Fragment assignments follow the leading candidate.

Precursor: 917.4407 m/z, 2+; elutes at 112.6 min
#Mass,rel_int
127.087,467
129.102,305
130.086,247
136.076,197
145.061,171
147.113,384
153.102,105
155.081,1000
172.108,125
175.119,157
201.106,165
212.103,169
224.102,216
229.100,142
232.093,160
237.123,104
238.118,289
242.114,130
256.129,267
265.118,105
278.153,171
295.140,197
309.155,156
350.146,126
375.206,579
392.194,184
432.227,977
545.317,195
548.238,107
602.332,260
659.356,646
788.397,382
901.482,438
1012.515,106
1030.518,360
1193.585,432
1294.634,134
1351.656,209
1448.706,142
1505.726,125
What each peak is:
147.113 → y1
278.153 → y2
375.206 → y3
432.227 → y4
545.317 → y5
602.332 → y6
659.356 → y7
788.397 → y8
901.482 → y9
1030.518 → y10
1193.585 → y11
1294.634 → y12
1351.656 → y13
1448.706 → y14
1505.726 → y15
145.061 → b2
232.093 → b3
129.102 → y1-H2O
130.086 → y1-NH3
1012.515 → y10-H2O
127.087 → int PG-CO
155.081 → int PG
201.106 → int PM-CO
212.103 → int GPG
224.102 → int GSP-H2O
229.100 → int PM
237.123 → int TY-CO
238.118 → int PGT-H2O
242.114 → int GSP
256.129 → int PGT
265.118 → int TY
309.155 → int PGPG
548.238 → int PGTYE
136.076 → immonium Y
Sequence: SGSPGPGTYELEGGLGPMK - 99%
Modifications: none; Error: +2.9 ppm; Species: Chlamydomonas reinhardtii; Neutral mass: 1832.867 Da; Order not shown by the fragments: S1-G2

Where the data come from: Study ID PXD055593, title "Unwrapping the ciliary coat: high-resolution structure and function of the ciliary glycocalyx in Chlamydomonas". Source organism: Chlamydomonas reinhardtii. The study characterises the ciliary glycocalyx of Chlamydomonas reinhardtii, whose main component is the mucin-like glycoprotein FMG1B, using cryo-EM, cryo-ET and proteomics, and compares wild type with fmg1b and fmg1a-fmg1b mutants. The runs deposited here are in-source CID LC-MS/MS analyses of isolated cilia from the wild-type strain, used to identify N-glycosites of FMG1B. Isolated cilia lysed in Tris/SDS buffer with sonication, 60 µg protein digested with trypsin and desalted; nano-LC on a 50 cm C18 column, Q Exactive HF, in-source collision-induced dissociation MS/MS for N-glycopeptide identification. Sample conditions: strain: M32; genotype: wild type; material: isolated cilia. Digest: trypsin. Acquired on Q Exactive HF with HCD.